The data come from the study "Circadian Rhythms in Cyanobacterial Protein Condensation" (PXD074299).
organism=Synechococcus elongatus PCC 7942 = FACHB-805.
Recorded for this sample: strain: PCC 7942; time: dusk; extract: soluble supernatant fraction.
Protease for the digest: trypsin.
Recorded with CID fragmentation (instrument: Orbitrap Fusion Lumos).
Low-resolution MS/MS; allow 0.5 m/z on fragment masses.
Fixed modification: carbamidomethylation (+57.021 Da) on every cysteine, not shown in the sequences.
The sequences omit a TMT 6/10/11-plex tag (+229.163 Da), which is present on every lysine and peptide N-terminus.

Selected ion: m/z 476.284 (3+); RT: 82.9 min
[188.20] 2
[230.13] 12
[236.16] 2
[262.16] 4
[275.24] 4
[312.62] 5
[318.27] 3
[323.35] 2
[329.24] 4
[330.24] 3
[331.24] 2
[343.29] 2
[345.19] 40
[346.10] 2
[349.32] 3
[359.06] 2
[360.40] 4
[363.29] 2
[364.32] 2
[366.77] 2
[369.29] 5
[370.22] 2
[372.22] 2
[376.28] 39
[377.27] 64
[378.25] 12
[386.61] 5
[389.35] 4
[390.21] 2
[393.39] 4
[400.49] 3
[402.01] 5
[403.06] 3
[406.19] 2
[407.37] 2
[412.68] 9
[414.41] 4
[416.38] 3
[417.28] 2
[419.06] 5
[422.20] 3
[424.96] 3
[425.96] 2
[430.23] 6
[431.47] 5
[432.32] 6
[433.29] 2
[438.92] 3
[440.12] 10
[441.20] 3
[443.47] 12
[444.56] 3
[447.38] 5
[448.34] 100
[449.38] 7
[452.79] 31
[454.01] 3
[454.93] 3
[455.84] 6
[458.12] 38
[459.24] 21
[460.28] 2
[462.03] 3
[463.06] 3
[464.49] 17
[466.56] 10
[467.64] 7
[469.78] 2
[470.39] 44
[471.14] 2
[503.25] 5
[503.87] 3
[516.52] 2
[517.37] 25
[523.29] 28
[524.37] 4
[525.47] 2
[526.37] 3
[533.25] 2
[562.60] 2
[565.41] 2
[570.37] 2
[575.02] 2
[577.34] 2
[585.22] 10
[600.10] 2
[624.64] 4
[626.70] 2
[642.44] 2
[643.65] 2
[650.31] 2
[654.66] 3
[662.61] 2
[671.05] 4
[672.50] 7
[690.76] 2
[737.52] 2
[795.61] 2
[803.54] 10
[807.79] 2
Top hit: ELLSMTFK
Certainty: 98%
Molecular formula: C60[13C]8H113N11[15N]2O17S
Monoisotopic mass: 1425.8307 Da
Share of listed intensity explained: 27%
Bonds covered: 5 of 7
Assignments: y1 +K at 376.28; y2 +F at 523.29; b3 +ELL at 585.22; b4 +S at 672.50; b5 +M at 803.54; b6++ +T at 452.79; y5-H2O++ at 412.68; b7-H2O++ at 517.37; precursor-H2O+++ at 470.39; y2 M+1 at 524.37